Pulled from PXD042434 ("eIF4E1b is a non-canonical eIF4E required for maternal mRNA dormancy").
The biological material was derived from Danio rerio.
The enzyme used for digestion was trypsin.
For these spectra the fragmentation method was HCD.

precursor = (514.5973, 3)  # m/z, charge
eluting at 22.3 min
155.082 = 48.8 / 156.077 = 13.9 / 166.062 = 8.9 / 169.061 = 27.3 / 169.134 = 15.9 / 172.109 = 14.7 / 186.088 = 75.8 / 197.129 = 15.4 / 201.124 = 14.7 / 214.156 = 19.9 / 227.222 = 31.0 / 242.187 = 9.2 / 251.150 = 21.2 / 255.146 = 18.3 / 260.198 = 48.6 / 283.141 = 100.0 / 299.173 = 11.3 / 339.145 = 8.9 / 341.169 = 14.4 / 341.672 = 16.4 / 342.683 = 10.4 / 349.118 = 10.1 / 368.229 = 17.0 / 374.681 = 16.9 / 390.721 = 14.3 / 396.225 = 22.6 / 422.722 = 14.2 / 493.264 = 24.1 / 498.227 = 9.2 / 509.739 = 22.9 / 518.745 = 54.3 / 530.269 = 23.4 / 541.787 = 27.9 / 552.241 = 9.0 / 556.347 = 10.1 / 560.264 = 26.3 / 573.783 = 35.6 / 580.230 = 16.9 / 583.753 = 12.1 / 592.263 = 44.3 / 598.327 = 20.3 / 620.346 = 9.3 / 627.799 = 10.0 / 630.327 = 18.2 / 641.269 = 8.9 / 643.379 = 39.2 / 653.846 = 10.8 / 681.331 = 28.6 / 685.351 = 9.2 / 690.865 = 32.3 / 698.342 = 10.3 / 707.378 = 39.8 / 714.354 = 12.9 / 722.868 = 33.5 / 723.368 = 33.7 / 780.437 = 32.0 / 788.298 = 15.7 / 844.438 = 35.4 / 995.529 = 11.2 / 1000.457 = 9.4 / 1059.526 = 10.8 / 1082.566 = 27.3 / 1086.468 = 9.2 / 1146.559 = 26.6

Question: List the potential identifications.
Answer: PGQISSQHSNM[+15.9949]VLK, near certain

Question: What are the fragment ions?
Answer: 283.141: b3, 186.088: internal GQ, 518.745: b10^2, 155.082: b2, 260.198: y2, 592.263: b11^2, 707.378: y6, 643.379: y6-CH4SO, 573.783: y10^2, 844.438: y7, 723.368: y13^2 isotope, 722.868: y13^2, 690.865: y13-CH4SO^2, 780.437: y7-CH4SO, 541.787: y10-CH4SO^2, 1082.566: y10-CH4SO, 1146.559: y10, 493.264: p-CH4SO^3, 530.269: y9^2, 509.739: b10-H2O^2, 396.225: b4, 598.327: y11-CH4SO^2, 255.146: a3, 630.327: y11^2, 368.229: a4, 201.124: internal IS, 390.721: y7-CH4SO^2, 422.722: y7^2, 714.354: y13-NH3^2, 583.753: b11-NH3^2, 299.173: internal GQI, 995.529: y9-CH4SO, 1059.526: y9, 698.342: b7, 349.118: internal SNM[+15.9949], 556.347: y5-CH4SO, 620.346: y5, 242.187: y2-H2O, 685.351: y12-H2O^2

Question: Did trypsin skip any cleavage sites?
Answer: No missed sites.

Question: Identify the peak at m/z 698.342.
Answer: For m/z 698.342, the assignment is b7: the first 7 residues (PGQISSQ), charge 1+.

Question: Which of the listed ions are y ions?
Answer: y2, y5, y6, y7, y9, y10, y11 and y13.